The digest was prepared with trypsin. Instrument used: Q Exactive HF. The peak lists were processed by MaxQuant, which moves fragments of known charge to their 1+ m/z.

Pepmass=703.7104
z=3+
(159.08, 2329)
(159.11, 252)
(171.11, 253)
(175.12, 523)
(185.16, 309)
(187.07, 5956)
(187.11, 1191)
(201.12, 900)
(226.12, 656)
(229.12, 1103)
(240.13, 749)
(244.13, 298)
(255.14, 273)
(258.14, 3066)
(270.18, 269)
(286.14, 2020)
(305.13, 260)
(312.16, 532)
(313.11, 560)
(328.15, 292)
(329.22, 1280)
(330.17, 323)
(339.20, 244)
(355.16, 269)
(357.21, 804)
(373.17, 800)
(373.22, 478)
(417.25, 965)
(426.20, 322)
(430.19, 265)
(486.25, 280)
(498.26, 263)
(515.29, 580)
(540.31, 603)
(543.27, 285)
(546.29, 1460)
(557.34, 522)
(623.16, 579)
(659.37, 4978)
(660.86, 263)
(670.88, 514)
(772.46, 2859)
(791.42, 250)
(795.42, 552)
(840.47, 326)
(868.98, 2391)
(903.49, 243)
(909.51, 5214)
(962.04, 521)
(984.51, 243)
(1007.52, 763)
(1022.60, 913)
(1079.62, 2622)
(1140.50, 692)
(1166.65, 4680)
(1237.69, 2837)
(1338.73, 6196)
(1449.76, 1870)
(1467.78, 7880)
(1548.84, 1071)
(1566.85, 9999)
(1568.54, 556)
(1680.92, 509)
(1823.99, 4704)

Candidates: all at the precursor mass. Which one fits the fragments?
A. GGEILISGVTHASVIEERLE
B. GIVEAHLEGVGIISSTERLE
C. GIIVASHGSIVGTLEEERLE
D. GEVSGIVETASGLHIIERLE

D fits best. b and y ions matched in the spectrum: 2 for A, 4 for B, 3 for C and 21 for D.

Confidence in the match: 99%
Matched peaks:
417.25  y3
546.29  y4
659.37  y5
772.46  y6
909.51  y7
1022.60  y8
1079.62  y9
540.31  y9++
1166.65  y10
1237.69  y11
1338.73  y12
1467.78  y13
1566.85  y14
840.47  y15++
868.98  y16++
1823.99  y17
187.07  b2
286.14  b3
373.17  b4
430.19  b5
543.27  b6
660.86  y12-H2O++
1449.76  y13-H2O
1548.84  y14-H2O
903.49  y17-H2O++
355.16  b4-H2O
159.08  a2
258.14  a3
515.29  a6
159.11  int(VS-CO)
171.11  int(GI)
187.11  int(VS)
201.12  int(EV-CO)
226.12  int(VSG-H2O)
229.12  int(EV)
244.13  int(VSG)
270.18  int(GIV)
312.16  int(VET-H2O)
330.17  int(VET)
357.21  int(VSGI)